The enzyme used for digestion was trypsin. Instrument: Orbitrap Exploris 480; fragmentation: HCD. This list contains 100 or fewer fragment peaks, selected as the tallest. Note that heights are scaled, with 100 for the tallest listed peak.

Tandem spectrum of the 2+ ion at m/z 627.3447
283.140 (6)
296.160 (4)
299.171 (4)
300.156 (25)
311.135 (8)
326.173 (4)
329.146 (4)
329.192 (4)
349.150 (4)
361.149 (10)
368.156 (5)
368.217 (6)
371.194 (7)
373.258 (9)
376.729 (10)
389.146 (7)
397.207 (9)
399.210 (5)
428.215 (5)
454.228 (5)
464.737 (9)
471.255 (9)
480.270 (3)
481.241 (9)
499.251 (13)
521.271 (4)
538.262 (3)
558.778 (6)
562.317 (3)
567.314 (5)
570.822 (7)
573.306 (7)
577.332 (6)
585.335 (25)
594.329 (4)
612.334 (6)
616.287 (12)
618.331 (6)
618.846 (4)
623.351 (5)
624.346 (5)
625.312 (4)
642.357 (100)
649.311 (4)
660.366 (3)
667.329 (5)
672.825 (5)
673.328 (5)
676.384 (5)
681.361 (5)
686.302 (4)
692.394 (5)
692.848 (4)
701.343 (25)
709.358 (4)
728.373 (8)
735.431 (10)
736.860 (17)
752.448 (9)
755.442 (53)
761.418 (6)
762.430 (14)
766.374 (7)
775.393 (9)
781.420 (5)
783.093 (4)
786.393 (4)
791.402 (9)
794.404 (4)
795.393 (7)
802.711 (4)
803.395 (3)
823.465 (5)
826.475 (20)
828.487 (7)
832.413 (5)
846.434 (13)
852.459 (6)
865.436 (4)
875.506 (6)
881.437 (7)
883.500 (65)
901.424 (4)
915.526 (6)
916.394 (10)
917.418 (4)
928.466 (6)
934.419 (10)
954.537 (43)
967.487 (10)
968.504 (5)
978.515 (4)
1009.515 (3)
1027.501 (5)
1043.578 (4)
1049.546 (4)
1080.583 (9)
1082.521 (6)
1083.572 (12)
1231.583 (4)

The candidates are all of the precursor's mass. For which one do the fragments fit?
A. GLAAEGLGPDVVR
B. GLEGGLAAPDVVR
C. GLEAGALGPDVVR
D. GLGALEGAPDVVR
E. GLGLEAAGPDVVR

C

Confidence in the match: 99%
Fragment annotation:
y6: 642.357
y9: 883.500
y7: 755.442
y10: 954.537
b3: 300.156
y5: 585.335
y8: 826.475
b6: 499.251
y11: 1083.572
y3: 373.258
y4-NH3: 471.255
b6-H2O: 481.241
b10: 881.437
b4: 371.194
b7: 612.334
b5: 428.215
y6-H2O: 624.346
internal-EAGA: 329.146
b7-H2O: 594.329
internal-GALG: 299.171